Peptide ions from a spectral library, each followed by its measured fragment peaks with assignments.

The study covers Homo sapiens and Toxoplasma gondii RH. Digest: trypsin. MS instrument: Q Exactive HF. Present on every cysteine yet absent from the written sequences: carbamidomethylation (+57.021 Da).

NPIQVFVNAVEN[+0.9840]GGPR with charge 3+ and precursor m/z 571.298
- 120.08 | 6.7 immonium F
- 129.10 | 3.6
- 136.08 | 2.5
- 147.11 | 2.2
- 175.12 | 4.8 y1
- 204.13 | 8.6
- 221.13 | 7.3
- 249.12 | 2.4
- 255.14 | 2.9 y2-NH3
- 270.18 | 8.4
- 303.20 | 11.1
- 307.18 | 2.9 b3-H2O
- 312.16 | 2.2 y3-NH3
- 325.19 | 4.3 b3
- 329.19 | 2.2 y3
- 339.20 | 5.1 internal PIQ
- 341.26 | 2.4
- 369.25 | 4.0
- 386.22 | 38.9 y4
- 416.29 | 9.9
- 426.11 | 2.8
- 436.22 | 3.3 b4-NH3
- 453.25 | 10.4 b4
- 455.24 | 2.8
- 458.20 | 4.4
- 484.22 | 3.5 y5-NH3
- 489.29 | 2.8
- 501.24 | 34.3 y5
- 535.29 | 8.2 b5-NH3
- 551.73 | 2.2
- 552.32 | 22.9 b5
- 568.22 | 3.2
- 585.34 | 4.2 internal PIQVF
- 612.27 | 17.3 y6-H2O
- 630.29 | 100.0 y6
- 642.32 | 5.2
- 645.38 | 2.8
- 653.24 | 4.2
- 659.34 | 2.9
- 665.33 | 3.7
- 671.45 | 5.8
- 680.26 | 3.2
- 682.36 | 6.5 b6-NH3
- 688.36 | 4.1
- 697.26 | 19.6
- 699.39 | 33.0 b6
- 729.35 | 29.3 y7
- 732.37 | 3.7
- 771.31 | 5.3
- 776.32 | 4.3
- 781.42 | 3.8 b7-NH3
- 793.33 | 14.4
- 798.46 | 23.7 b7
- 821.32 | 17.0
- 865.34 | 12.3
- 884.44 | 4.6
- 902.38 | 6.6
- 912.49 | 20.3 b8
- 914.42 | 9.0 y9
- 922.38 | 6.3
- 933.37 | 5.3
- 950.36 | 8.5
- 983.52 | 9.8 b9
- 994.39 | 7.1
Est. probability: 99%

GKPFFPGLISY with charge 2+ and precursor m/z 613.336
- 120.08 | 4.5 immonium F
- 129.10 | 6.4
- 136.08 | 5.2 immonium Y
- 155.08 | 2.6 internal PG
- 165.06 | 6.7
- 182.08 | 21.4 y1
- 186.12 | 3.3 b2
- 199.18 | 2.4 internal LI-CO
- 201.12 | 2.0 internal IS
- 210.55 | 1.6
- 217.13 | 4.5 internal PF-CO
- 223.11 | 8.6
- 227.18 | 1.3 internal LI
- 233.16 | 1.8
- 240.17 | 1.6
- 245.13 | 13.2 internal PF
- 251.10 | 3.8 y2-H2O
- 261.16 | 2.2
- 268.17 | 18.9 internal PGL
- 269.11 | 36.1 y2
- 302.15 | 1.5 internal FPG
- 304.16 | 1.3
- 315.18 | 2.9
- 333.19 | 2.9
- 340.19 | 1.4
- 353.26 | 12.4
- 358.69 | 1.8
- 378.17 | 1.7
- 381.25 | 14.0 internal PGLI
- 387.24 | 3.8
- 392.20 | 22.2 internal PFF
- 402.25 | 2.5
- 408.74 | 3.5
- 415.24 | 3.8 internal FPGL
- 422.74 | 2.7 b8 2+
- 436.25 | 7.0
- 453.28 | 7.4
- 468.28 | 6.4 internal PGLIS
- 489.25 | 3.6 internal PFFP
- 512.28 | 2.4
- 520.29 | 6.0 internal KPFF
- 537.28 | 4.2
- 546.27 | 6.7 internal PFFPG
- 549.33 | 7.2
- 560.29 | 5.3 b5-NH3
- 566.37 | 6.1
- 577.31 | 12.8 b5
- 596.92 | 3.3
- 600.35 | 6.1
- 631.36 | 26.5
- 645.38 | 8.2
- 649.35 | 18.1 y6
- 659.36 | 38.3 internal PFFPGL
- 731.39 | 33.0 b7
- 744.44 | 8.5
- 747.42 | 8.3
- 772.44 | 16.2
- 816.47 | 14.3 a8
- 827.44 | 9.0 b8-NH3
- 844.47 | 100.0 b8
- 866.45 | 15.8
- 929.54 | 10.8
- 957.55 | 25.3 b9
- 1003.49 | 8.8
Est. probability: 98%